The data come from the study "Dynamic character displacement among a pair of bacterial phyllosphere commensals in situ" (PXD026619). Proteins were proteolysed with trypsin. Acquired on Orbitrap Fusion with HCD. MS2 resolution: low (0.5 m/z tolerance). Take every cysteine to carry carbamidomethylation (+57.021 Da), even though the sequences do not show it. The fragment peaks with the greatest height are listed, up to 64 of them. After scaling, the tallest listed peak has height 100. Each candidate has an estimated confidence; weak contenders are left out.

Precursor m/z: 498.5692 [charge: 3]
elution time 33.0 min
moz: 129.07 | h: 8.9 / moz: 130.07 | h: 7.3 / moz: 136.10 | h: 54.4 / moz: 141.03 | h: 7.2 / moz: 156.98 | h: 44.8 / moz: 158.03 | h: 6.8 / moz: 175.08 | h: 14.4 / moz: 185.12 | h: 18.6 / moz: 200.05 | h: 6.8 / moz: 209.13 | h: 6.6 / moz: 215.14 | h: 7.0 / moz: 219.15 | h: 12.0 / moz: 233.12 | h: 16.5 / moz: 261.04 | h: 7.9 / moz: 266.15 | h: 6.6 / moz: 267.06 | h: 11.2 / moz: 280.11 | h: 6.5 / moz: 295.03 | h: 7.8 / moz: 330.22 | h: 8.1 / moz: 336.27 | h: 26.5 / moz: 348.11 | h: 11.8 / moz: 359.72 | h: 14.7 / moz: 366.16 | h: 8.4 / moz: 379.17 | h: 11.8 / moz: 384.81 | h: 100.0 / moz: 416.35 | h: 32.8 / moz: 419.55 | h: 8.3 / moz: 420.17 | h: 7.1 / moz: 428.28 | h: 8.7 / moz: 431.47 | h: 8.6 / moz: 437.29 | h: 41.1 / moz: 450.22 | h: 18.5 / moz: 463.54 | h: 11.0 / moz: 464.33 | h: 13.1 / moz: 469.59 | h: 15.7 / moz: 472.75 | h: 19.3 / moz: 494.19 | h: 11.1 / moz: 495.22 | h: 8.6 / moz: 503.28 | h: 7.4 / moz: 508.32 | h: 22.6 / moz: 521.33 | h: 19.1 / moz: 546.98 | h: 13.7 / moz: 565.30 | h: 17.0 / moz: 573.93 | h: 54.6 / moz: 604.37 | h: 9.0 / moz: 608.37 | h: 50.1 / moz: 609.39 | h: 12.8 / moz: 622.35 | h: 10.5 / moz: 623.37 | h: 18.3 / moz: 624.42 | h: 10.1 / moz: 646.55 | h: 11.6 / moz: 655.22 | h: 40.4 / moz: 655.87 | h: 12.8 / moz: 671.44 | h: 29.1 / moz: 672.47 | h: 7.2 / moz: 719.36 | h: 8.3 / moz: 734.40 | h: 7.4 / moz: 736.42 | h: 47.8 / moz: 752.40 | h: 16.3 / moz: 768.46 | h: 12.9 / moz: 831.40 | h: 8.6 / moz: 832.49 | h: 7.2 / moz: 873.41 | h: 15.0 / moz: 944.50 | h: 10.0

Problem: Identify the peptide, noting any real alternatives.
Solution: SPYMAAHQSAAFGR
Estimated probability: 99%
Competing matches: nothing close

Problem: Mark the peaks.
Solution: 175.08 y1 +R, 379.17 y3 +FG, 450.22 y4 +A, 521.33 y5 +A, 608.37 y6 +S, 736.42 y7 +Q, 873.41 y8 +H, 437.29 y8^2, 944.50 y9 +A, 472.75 y9^2, 508.32 y10^2 +A, 573.93 y11^2 +M, 655.22 y12^2 +Y, 185.12 b2 +SP, 348.11 b3 +Y, 215.14 y2-17, 503.28 y5-18, 719.36 y7-17, 330.22 b3-18, 156.98 a2, 136.10 imm. Y, 609.39 y6 13C

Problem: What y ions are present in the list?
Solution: y1, y3, y4, y5, y6, y7, y8, y9, y10, y11 and y12.

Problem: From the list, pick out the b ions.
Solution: b2 and b3.

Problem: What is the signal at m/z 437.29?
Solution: You are looking at y8^2 at m/z 437.29, which corresponds to the last 8 residues (HQSAAFGR), charge 2+.

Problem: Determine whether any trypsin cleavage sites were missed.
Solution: Missed cleavages: none.